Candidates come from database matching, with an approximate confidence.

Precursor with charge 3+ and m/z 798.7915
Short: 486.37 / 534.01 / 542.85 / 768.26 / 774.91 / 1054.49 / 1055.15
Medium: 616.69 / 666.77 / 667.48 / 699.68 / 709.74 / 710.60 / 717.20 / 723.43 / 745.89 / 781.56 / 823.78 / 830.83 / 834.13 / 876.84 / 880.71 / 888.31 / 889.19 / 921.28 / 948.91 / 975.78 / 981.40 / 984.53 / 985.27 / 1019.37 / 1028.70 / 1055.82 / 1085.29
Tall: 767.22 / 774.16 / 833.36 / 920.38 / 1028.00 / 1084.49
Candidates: {"NILSQSSPVATQIPHAVGAALALK(+8.01)": "45%", "NILSQSSPVATQIPHAVGAALAIK(+8.01)": "45%"}
Assigned peaks for the first candidate: 1028.00 (y21²⁺), 1084.49 (y22²⁺), 920.38 (y19²⁺), 833.36 (y17²⁺), 876.84 (y18²⁺), 1028.70 (b21²⁺), 1055.82 (y11 or b22-NH3²⁺), 984.53 (y20²⁺), 699.68 (y14²⁺), 1055.15 (b22-H2O²⁺)

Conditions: Derived from Staphylococcus aureus subsp. aureus str. Newman. Proteins were proteolysed with trypsin. Expect fragment mass errors of up to 0.5 m/z.